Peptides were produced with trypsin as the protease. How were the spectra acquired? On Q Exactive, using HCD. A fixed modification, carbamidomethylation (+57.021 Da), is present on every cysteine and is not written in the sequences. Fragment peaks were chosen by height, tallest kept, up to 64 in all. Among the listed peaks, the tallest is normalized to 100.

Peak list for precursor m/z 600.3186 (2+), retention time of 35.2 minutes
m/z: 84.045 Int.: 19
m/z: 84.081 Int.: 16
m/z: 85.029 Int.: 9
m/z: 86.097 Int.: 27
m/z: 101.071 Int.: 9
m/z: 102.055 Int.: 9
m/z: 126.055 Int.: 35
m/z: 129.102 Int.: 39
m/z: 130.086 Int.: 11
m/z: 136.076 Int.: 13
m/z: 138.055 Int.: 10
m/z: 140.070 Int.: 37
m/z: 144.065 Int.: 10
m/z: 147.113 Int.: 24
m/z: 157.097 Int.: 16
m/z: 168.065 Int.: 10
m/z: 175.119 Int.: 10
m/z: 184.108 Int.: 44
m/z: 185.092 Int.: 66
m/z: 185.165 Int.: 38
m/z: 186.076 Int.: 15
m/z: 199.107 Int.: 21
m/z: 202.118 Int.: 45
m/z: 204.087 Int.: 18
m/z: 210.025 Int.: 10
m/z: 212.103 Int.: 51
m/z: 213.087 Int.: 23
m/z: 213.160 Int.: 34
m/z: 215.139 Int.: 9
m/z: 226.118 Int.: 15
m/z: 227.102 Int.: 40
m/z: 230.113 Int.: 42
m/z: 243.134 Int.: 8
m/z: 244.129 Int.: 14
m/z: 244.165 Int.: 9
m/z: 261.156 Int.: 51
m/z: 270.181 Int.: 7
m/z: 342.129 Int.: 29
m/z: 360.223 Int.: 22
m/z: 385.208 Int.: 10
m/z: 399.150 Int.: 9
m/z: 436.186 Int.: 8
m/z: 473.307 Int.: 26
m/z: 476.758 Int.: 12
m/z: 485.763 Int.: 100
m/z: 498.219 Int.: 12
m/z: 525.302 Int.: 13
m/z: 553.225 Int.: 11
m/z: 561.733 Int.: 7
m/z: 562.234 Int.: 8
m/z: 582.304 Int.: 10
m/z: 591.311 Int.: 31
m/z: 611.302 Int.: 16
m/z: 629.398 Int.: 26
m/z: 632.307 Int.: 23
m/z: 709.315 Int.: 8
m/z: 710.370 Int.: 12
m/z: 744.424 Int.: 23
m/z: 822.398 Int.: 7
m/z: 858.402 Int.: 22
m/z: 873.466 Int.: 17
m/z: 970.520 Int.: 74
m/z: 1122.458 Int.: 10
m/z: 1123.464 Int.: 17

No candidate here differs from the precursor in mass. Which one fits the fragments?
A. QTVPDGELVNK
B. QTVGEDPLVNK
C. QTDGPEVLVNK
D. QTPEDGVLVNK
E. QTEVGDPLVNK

Answer: D (QTPEDGVLVNK).

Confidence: 0.99
What each peak is: 147.113 [y1 +K], 261.156 [y2 +N], 360.223 [y3 +V], 473.307 [y4 +L], 629.398 [y6 +GV], 744.424 [y7 +D], 873.466 [y8 +E], 970.520 [y9 +P], 485.763 [y9++], 230.113 [b2 +QT], 129.102 [y1-H2O], 130.086 [y1-NH3], 244.129 [y2-NH3], 476.758 [y9-H2O++], 212.103 [b2-H2O], 213.087 [b2-NH3], 553.225 [b5-H2O], 709.315 [b7-H2O], 822.398 [b8-H2O], 101.071 [a1], 202.118 [a2], 591.311 [parent-H2O++], 157.097 [int. GV], 185.165 [int. VL-CO], 199.107 [int. TP], 213.160 [int. VL], 227.102 [int. PE], 270.181 [int. GVL], 342.129 [int. PED], 385.208 [int. DGVL], 399.150 [int. PEDG], 498.219 [int. PEDGV], 611.302 [int. PEDGVL], 84.045 [immonium E-H2O], 84.081 [immonium K-NH3], 86.097 [immonium L/I], 102.055 [immonium E]